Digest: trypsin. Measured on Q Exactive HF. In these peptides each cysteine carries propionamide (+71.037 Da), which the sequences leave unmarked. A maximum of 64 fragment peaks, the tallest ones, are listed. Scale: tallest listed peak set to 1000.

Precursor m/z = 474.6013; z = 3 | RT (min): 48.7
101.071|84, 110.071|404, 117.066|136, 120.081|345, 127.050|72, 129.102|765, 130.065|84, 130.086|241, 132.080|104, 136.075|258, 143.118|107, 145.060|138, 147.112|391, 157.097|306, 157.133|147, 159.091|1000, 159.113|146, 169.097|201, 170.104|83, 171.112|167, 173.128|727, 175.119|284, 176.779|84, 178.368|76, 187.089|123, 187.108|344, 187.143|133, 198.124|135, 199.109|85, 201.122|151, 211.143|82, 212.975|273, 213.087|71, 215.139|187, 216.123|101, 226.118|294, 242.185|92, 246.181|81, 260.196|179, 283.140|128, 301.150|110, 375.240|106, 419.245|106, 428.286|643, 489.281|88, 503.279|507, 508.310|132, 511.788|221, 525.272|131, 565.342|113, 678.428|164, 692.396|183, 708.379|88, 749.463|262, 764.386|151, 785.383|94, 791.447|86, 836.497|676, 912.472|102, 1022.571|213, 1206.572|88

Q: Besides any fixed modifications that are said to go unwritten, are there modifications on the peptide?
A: Nope.

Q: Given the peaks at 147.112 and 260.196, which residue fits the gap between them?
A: With a residue mass of 113.084, leucine or isoleucine (L/I) matches the gap of 113.084.

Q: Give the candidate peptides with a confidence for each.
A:
- GSVGVWSAIHPALK (prob. 99%)

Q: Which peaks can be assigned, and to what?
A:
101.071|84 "none", 110.071|404 "Imm-H", 117.066|136 "a2", 120.081|345 "none", 127.050|72 "b2-H2O", 129.102|765 "y1-H2O", 130.065|84 "none", 130.086|241 "y1-NH3", 132.080|104 "none", 136.075|258 "none", 143.118|107 "none", 145.060|138 "b2", 147.112|391 "y1", 157.097|306 "int. VG", 157.133|147 "none", 159.091|1000 "Imm-W", 159.113|146 "int. SV-CO", 169.097|201 "int. PA", 170.104|83 "none", 171.112|167 "none", 173.128|727 "none", 175.119|284 "none", 176.779|84 "none", 178.368|76 "none", 187.089|123 "none", 187.108|344 "int. SV", 187.143|133 "none", 198.124|135 "none", 199.109|85 "none", 201.122|151 "none", 211.143|82 "none", 212.975|273 "none", 213.087|71 "none", 215.139|187 "none", 216.123|101 "none", 226.118|294 "b3-H2O", 242.185|92 "y2-H2O", 246.181|81 "none", 260.196|179 "y2", 283.140|128 "b4-H2O", 301.150|110 "b4", 375.240|106 "y7++", 419.245|106 "none", 428.286|643 "y4", 489.281|88 "none", 503.279|507 "y9-NH3++", 508.310|132 "none", 511.788|221 "y9++", 525.272|131 "none", 565.342|113 "y5", 678.428|164 "y6", 692.396|183 "none", 708.379|88 "none", 749.463|262 "y7", 764.386|151 "none", 785.383|94 "none", 791.447|86 "none", 836.497|676 "y8", 912.472|102 "none", 1022.571|213 "y9", 1206.572|88 "none"

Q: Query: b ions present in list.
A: b2 and b4.

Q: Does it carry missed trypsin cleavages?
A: None were missed.

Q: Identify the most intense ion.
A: At m/z 159.091: Imm-W, corresponding to the immonium ion of tryptophan.

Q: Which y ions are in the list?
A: y1, y2, y4, y5, y6, y7, y8 and y9.